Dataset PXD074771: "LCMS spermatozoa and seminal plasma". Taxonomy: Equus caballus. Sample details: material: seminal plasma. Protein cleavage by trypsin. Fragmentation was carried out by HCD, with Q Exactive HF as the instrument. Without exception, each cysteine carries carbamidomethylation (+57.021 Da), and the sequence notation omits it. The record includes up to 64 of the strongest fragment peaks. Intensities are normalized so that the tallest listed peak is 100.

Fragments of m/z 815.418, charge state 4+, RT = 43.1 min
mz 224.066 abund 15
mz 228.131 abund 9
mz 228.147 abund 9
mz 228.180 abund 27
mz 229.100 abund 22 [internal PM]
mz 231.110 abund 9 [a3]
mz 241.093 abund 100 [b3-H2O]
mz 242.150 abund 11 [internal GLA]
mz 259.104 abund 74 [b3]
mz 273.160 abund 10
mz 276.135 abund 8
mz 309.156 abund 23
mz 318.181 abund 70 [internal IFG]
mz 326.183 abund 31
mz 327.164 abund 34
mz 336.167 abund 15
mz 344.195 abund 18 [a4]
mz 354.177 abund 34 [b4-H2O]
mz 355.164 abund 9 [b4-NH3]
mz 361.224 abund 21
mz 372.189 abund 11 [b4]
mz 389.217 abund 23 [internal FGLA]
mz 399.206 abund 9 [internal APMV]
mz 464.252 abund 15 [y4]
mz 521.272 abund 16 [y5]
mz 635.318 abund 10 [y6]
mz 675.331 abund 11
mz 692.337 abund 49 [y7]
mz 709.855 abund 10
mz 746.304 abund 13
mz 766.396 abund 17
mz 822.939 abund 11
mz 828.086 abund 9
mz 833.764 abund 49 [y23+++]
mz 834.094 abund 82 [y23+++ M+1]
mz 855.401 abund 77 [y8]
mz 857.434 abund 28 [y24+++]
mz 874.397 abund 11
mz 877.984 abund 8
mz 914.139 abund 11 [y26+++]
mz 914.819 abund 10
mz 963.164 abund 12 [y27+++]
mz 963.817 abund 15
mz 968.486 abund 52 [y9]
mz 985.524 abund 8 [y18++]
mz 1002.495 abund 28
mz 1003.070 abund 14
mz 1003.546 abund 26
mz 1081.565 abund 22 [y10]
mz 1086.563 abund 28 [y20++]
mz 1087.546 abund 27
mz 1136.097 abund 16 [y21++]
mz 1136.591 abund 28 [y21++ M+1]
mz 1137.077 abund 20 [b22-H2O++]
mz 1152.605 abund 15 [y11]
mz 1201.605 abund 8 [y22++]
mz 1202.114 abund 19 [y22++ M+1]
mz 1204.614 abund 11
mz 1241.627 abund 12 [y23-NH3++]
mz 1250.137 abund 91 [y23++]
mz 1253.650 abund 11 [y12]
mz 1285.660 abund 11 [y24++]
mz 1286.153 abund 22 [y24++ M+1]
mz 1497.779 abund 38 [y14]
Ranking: {"GNSIFGLAPMVSDTDKKPFTAILYGNGPGYK": "firm, 99%"}
Formula: C149H228N36O44S; Calculated mass: 3257.6431 Da; Share of listed intensity explained: 73%; Cleavages seen: 19 of 30; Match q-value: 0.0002; From protein: Alkaline phosphatase (ALPL, A0A3Q2GYF5); Organism: Equus caballus; Neutral mass: 3257.643 Da; Stretches of unproven order: G1-S3, G6-L7, S12-D13, T14-K17, P18-F19, P28-K31